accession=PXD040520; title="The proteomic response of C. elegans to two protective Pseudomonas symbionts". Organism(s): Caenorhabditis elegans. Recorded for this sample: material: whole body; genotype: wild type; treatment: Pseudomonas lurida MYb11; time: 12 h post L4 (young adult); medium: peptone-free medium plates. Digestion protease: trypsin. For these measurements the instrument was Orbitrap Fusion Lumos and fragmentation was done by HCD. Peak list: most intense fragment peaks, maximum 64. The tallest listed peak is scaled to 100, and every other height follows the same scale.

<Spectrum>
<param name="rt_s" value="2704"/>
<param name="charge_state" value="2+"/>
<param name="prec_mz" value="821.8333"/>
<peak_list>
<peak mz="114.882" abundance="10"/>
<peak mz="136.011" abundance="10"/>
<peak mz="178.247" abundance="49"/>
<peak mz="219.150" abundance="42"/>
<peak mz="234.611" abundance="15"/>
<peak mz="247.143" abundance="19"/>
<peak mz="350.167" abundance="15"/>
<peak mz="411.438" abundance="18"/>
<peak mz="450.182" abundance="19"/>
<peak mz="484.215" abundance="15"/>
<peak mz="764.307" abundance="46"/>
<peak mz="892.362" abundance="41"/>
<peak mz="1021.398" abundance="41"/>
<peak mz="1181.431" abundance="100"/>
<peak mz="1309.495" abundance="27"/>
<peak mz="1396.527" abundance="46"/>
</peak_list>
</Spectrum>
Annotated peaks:
m/z 450.182: y3 +C[Carbamidomethyl]DR
m/z 764.307: y6 +ANE
m/z 892.362: y7 +Q
m/z 1021.398: y8 +E
m/z 1181.431: y9 +C[Carbamidomethyl]
m/z 1309.495: y10 +Q
m/z 1396.527: y11 +S
m/z 247.143: b2 +VF
m/z 219.150: a2
Leading candidate: VFSQC[Carbamidomethyl]EQANEC[Carbamidomethyl]DR - secure
Elemental formula: C64H99N21O26S2 | Calculated mass: 1641.6512 Da | Precursor error: +0.5 ppm | Cleavages seen: 7 of 12 | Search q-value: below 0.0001 | Protein match: Transmembrane matrix receptor MUP-4 (mup-4, Q21281) | Protein positions: 278-290 | Species: Caenorhabditis elegans | Observed mass: 1641.652 Da | Residues whose order the peaks leave open: V1-F2, A8-E10, C11-R13